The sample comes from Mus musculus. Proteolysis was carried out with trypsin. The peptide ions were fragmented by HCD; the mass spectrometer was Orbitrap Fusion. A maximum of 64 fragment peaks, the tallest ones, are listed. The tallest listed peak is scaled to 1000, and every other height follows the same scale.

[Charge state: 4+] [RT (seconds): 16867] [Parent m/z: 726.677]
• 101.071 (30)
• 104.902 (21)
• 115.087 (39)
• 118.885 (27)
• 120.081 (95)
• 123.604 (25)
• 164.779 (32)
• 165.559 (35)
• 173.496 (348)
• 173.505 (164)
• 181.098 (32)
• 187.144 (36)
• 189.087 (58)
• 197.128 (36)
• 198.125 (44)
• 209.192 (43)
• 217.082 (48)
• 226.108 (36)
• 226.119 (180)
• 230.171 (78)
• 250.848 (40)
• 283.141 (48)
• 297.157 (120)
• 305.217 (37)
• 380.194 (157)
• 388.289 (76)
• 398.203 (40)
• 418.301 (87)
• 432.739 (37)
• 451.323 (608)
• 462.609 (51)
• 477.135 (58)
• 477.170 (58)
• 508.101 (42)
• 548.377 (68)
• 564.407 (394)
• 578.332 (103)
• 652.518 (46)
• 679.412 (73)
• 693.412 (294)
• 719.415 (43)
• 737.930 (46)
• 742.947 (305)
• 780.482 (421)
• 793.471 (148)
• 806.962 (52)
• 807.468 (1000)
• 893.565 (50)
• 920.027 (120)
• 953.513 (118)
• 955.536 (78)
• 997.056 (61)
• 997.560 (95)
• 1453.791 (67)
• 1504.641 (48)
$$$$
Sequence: [TMTpro]-LC[Carbamidomethyl]FLDK[TMTpro]VEPQATISEIK[TMTpro] (high)
PTMs: a TMTpro tag on the N-terminus, carbamidomethylation on C2, a TMTpro tag on K6 and a TMTpro tag on K17
Chemical formula: C113[13C]21H222N24[15N]6O37S
Share of listed intensity explained: 67%
Organism: Mus musculus
Precursor neutral mass: 2902.679 Da
Peak assignments: {"imm(Q)": 101.071, "imm(F)": 120.081, "internal SE-CO": 189.087, "internal PQ-CO": 198.125, "internal SE": 217.082, "internal PQ": 226.119, "internal PQA": 297.157, "cleaved tag": 305.217, "internal PQAT": 398.203, "b1": 418.301, "y1": 451.323, "y2": 564.407, "b2": 578.332, "b6 2+": 693.412, "b7 2+": 742.947, "y4": 780.482, "b8 2+": 807.468, "y5": 893.565, "b10 2+": 920.027, "b5": 953.513, "b11 2+": 955.536, "b12-H2O 2+": 997.056, "b12-NH3 2+": 997.560}